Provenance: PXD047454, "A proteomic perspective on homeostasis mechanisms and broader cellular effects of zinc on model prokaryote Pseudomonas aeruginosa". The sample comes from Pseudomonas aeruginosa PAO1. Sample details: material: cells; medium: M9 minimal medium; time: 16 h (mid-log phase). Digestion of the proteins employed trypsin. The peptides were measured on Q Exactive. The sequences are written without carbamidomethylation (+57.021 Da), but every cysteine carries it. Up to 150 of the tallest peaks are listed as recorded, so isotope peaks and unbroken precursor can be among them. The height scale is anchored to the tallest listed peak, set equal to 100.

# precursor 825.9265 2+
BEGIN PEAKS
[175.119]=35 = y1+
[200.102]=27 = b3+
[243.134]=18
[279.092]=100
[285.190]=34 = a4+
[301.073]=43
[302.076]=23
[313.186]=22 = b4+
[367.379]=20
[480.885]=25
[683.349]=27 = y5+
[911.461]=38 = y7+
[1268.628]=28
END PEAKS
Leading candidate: AAGLAEQVLDFVFDR (90%)
Mods: none
Theoretical neutral mass: 1649.8413 Da
Precursor error: -1.7 ppm
Explained intensity: 41%
Protein match: Glycine--tRNA ligase beta subunit (glyS, Q9I7B8)
Position in protein: 512-526
Species: Pseudomonas aeruginosa
Neutral mass: 1649.838 Da